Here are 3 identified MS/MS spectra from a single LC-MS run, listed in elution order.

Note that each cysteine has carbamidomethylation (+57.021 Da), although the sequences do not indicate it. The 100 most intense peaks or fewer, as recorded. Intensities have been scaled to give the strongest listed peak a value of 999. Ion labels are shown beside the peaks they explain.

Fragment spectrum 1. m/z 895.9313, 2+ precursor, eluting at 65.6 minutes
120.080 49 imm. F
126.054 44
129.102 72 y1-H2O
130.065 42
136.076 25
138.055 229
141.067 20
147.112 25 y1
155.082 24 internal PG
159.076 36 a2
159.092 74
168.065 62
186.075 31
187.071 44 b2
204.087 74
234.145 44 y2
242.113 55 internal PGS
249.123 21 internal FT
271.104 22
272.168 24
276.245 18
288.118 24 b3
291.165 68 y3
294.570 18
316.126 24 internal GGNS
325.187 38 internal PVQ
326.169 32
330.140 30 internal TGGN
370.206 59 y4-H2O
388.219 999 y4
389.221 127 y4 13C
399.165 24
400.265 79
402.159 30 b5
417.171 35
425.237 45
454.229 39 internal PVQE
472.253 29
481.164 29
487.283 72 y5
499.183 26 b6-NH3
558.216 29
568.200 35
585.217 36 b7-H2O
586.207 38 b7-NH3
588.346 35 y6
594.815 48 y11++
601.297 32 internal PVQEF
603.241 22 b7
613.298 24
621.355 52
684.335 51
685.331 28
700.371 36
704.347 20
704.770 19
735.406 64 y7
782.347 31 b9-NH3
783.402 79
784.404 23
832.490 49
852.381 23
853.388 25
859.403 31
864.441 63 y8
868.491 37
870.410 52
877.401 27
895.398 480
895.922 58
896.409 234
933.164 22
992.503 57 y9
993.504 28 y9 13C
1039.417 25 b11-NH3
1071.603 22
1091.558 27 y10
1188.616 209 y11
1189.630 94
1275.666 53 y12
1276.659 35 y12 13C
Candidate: GETGGNSPVQEFTVPGSK [0.99]
Molecular formula: C76H119N21O29 | Bond coverage: 15 of 17 | Protein's organism: Homo sapiens | Order taken from the database: G1-E2

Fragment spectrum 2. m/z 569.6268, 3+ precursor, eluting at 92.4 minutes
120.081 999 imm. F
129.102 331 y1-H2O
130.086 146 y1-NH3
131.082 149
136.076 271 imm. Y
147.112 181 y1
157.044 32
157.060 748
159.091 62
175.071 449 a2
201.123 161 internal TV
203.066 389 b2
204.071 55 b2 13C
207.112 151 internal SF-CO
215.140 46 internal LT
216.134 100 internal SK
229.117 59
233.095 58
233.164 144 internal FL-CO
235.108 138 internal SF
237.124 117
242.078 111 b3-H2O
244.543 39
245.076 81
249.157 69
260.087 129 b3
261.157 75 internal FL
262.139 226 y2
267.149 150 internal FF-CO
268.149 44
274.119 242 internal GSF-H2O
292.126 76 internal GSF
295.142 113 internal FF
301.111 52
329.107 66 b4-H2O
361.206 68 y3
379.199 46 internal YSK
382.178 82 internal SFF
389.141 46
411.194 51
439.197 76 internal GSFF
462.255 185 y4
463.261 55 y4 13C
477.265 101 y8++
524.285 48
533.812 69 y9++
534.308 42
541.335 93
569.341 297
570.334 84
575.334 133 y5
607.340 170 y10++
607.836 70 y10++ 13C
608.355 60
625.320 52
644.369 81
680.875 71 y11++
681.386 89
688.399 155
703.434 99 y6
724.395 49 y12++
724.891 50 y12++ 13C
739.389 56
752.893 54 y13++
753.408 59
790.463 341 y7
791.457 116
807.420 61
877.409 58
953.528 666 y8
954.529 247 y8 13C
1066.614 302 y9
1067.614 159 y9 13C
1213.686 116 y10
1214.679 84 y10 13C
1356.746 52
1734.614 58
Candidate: SDGSFFLYSKLTVDK [0.99]
Molecular formula: C79H119N17O25 | Bond coverage: 13 of 14 | Order taken from the database: S1-D2

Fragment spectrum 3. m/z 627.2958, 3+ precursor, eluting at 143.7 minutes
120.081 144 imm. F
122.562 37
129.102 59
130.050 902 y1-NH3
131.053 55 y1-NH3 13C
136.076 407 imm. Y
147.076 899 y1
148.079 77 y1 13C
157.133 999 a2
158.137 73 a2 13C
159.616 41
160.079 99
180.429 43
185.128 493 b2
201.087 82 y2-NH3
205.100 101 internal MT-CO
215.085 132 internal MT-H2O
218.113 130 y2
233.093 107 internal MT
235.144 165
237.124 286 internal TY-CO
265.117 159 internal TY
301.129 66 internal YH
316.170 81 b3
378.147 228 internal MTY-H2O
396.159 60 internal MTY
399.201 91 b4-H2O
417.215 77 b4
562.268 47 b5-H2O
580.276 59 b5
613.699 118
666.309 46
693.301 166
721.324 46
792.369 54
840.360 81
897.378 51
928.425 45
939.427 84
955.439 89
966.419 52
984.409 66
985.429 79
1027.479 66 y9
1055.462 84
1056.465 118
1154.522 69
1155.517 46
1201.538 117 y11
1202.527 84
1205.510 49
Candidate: AIMTYVSSFYHAFSGAQ [0.99]
Molecular formula: C87H122N20O25S | Bond coverage: 8 of 16 | Order taken from the database: A1-I2, F9-G15

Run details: In terms of species, the sample is from Homo sapiens. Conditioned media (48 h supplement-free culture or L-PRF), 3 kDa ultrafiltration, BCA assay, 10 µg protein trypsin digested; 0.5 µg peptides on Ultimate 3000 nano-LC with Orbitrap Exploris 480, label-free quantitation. Recorded for this sample: material: L-PRF conditioned medium; extract: conditioned medium, 3 kDa ultrafiltration. Cleavage enzyme: trypsin. Fragmentation by HCD.